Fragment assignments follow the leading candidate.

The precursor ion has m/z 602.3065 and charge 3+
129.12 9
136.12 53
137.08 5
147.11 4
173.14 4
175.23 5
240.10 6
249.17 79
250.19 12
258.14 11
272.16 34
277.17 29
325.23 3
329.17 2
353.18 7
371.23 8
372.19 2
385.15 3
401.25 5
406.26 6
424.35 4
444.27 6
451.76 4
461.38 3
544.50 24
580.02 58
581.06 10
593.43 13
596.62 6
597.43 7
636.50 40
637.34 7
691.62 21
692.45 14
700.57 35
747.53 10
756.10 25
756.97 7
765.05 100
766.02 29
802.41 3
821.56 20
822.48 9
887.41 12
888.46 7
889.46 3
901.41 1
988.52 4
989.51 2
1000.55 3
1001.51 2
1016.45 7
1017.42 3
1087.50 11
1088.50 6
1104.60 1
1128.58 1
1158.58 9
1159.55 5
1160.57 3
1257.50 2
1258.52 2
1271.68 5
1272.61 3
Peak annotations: 136.12 [imm Y]; 175.23 [y1]; 249.17 [a2]; 272.16 [y2]; 277.17 [b2]; 401.25 [y3]; 406.26 [b3]; 444.27 [y7^2]; 544.50 [y9^2]; 580.02 [y10^2]; 636.50 [y11^2]; 691.62 [y12-18^2]; 700.57 [y12^2]; 756.10 [y13-18^2]; 765.05 [y13^2]; 821.56 [y14^2]; 887.41 [y7]; 888.46 [y7 iso1]; 901.41 [b8-17]; 1016.45 [y8]; 1017.42 [y8 iso1]; 1087.50 [y9]; 1088.50 [y9 iso1]; 1158.58 [y10]; 1159.55 [y10 iso1]; 1258.52 [b11-18]; 1271.68 [y11]; 1272.61 [y11 iso1]
Best match: YLEQLAAETQEKEPR - 0.99
Modified residues: none | Chemical formula: C78H125N21O28 | Precursor mass error: -1.5 ppm | Explained intensity: 73% | Cleavages seen: 11 of 14 | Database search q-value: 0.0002 | Protein: FH1/FH2 domain-containing protein 3 (Fhod3, Q76LL6) | Organism: Mus musculus

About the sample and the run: Organism(s): Mus musculus. Recorded for this sample: strain: Swiss; material: brain synaptic membrane fraction; time: postnatal day 15; extract: immunoprecipitation, on-bead tryptic digest. Digested with trypsin. Run on Orbitrap Fusion Lumos, fragmented with HCD. Fragments were measured at unit resolution, so match them within 0.5 m/z.